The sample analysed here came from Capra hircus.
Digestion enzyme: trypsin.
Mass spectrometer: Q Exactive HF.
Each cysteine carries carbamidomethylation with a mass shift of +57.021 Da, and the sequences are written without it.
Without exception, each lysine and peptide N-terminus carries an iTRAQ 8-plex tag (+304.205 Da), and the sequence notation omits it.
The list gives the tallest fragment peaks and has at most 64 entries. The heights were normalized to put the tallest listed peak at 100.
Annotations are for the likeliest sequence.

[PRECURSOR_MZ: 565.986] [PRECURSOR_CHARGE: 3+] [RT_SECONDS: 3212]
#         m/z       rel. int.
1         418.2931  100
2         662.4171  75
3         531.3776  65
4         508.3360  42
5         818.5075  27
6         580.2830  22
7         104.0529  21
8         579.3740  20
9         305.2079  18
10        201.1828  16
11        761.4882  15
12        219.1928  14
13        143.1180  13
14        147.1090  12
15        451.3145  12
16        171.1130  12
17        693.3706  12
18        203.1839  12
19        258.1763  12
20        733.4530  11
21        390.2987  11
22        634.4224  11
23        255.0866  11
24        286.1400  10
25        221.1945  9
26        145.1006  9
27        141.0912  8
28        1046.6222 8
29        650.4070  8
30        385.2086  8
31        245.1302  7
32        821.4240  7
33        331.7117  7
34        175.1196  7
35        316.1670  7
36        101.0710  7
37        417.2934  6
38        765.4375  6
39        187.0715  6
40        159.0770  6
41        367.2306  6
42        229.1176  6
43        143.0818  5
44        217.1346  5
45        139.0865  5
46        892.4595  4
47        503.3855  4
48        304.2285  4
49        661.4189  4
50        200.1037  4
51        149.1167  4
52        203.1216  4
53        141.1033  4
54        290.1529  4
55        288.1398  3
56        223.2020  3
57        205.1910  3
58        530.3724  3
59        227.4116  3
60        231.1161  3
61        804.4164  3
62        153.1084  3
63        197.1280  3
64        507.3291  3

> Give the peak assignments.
{"imm. Q": 101.0710, "y1": 175.1196, "internal-PFA": 316.1670, "a1": 390.2987, "b1": 418.2931, "y5": 580.2830, "a3": 634.4224, "b3": 662.4171, "y6": 693.3706, "b4": 733.4530, "y7": 821.4240, "y8": 892.4595}

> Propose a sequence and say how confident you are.
LPFAAAQIGNSFR (prob. 99%)

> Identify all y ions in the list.
y1, y5, y6, y7 and y8.

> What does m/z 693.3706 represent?
The peak at m/z 693.3706 belongs to y6, i.e. the last 6 residues (IGNSFR), charge 1+.

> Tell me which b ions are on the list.
b1, b3 and b4.

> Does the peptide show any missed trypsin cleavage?
No site was missed.